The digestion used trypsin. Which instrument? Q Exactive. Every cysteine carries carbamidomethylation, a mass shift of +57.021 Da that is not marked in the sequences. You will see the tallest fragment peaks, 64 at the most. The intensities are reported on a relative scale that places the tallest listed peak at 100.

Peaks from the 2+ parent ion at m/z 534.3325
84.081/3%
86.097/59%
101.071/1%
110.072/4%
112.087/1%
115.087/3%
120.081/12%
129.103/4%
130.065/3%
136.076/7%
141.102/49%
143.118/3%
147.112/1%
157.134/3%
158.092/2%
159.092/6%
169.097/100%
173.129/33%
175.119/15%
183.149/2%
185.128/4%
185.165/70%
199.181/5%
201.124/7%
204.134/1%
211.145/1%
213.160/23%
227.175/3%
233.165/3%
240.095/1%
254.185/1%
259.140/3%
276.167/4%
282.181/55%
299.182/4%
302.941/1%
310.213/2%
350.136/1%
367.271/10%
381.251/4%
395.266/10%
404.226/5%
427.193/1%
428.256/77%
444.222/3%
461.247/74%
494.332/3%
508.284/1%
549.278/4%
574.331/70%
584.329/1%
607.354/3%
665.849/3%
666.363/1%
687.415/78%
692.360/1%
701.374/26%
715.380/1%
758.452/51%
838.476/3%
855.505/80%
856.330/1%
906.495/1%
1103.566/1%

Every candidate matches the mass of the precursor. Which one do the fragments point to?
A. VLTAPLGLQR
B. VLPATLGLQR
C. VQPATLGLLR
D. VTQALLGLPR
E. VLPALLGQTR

E
Matching the b and y ions to the spectrum gives 4 for A, 8 for B, 1 for C, 2 for D and 13 for E.

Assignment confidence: 99%
Ion assignments: 86.097 Imm-L/I, 101.071 Imm-Q, 112.087 Imm-R-NH3, 141.102 internal-PA-CO, 157.134 internal-AL-CO, 158.092 y(1)-NH3, 169.097 internal-PA, 175.119 y(1), 183.149 internal-LP-CO, 185.128 internal-AL, 185.165 a(2), 199.181 internal-LL-CO, 211.145 internal-LP, 213.160 b(2), 227.175 internal-LL, 259.140 y(2)-NH3, 276.167 y(2), 282.181 internal-LPA, 310.213 b(3), 381.251 b(4), 395.266 internal-LPAL, 404.226 y(3), 428.256 y(8)^2, 444.222 y(4)-NH3, 461.247 y(4), 494.332 b(5), 574.331 y(5), 687.415 y(6), 758.452 y(7), 838.476 y(8)-NH3, 855.505 y(8)